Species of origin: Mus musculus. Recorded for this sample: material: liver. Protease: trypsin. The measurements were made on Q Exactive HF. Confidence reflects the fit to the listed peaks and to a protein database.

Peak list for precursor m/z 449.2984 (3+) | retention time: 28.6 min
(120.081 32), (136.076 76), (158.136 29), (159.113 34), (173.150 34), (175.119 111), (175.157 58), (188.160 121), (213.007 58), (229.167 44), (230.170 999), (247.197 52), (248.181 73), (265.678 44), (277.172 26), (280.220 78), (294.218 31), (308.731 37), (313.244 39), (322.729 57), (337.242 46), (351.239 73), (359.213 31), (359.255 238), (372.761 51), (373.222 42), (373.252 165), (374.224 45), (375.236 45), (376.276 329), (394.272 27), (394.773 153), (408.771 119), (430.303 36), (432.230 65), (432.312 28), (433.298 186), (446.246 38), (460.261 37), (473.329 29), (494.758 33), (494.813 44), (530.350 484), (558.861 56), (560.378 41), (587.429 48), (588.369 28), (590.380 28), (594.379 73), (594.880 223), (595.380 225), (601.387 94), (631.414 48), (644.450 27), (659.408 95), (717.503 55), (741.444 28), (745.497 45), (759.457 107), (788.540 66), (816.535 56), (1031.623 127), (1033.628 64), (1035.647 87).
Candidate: [TMT6plex]-K[TMT6plex]GTAPGK[TMT6plex]
Est. probability: 99%
Mods: a TMT 6/10/11-plex tag on the N-terminus, a TMT 6/10/11-plex tag on K1 and a TMT 6/10/11-plex tag on K7
Precursor mass error: +2.7 ppm
Matched intensity: 49%
Bond coverage: 6 of 6
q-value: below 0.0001
Source protein: Junctional adhesion molecule A (F11r, O88792)
Measured neutral mass: 1344.873 Da
Order not fixed by the main ion series: none
Marked peaks: 376.276 (y1) | 433.298 (y2) | 530.350 (y3) | 265.678 (y3++) | 601.387 (y4) | 759.457 (y6) | 587.429 (b1) | 294.218 (b1++) | 644.450 (b2) | 322.729 (b2++) | 745.497 (b3) | 373.252 (b3++) | 816.535 (b4) | 408.771 (b4++) | 741.444 (y6-H2O) | 717.503 (a3) | 788.540 (a4) | 230.170 (whole tag)